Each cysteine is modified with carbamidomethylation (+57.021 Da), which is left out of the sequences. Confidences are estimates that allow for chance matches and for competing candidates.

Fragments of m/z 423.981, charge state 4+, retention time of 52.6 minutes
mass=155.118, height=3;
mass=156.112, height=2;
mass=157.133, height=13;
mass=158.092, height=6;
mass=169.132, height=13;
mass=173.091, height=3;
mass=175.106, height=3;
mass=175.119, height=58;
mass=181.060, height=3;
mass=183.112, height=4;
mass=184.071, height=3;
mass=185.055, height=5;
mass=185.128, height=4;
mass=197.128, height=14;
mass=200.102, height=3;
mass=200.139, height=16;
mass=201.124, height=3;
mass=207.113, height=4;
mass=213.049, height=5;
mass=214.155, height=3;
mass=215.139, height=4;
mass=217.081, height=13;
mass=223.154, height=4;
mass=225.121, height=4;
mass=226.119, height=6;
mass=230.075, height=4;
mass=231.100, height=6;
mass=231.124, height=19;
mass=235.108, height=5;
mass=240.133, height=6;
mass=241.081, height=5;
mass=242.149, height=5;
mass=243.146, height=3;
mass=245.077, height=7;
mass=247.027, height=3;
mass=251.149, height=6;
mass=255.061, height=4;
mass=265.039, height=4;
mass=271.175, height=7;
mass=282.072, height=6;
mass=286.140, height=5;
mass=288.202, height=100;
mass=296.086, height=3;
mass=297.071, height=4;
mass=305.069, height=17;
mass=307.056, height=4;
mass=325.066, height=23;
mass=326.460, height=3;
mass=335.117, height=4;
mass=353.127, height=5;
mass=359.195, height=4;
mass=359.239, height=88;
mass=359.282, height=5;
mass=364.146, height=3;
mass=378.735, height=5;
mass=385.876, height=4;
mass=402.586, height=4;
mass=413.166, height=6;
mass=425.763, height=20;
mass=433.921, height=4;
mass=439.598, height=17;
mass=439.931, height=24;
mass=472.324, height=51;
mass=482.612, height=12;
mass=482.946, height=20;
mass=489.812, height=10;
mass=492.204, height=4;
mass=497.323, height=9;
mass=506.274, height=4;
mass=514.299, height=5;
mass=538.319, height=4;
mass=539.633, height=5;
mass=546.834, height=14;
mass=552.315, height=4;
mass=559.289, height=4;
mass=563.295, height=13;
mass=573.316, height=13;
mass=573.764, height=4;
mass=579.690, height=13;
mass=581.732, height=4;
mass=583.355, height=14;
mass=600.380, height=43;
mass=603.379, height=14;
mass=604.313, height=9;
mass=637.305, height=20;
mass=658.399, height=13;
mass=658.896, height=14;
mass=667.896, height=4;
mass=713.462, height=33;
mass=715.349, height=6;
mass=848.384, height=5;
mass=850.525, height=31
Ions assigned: 175.119 y1, 288.202 y2, 359.239 y3, 472.324 y4, 158.092 y1-NH3, 271.175 y2-NH3, 583.355 y5-H2O
What it could be:
* GGNSREPSPLPELALR [0.90]
Modified residues: none | Explained intensity: 31% | Bond coverage: 4 of 15 | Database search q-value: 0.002 | Source protein: T-box transcription factor TBX2 (Tbx2, Q60707) | Measured neutral mass: 1691.895 Da

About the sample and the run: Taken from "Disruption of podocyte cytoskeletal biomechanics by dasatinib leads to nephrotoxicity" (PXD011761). Taxonomy: Mus musculus. Proteolytic enzyme: trypsin. MS/MS acquired on Q Exactive.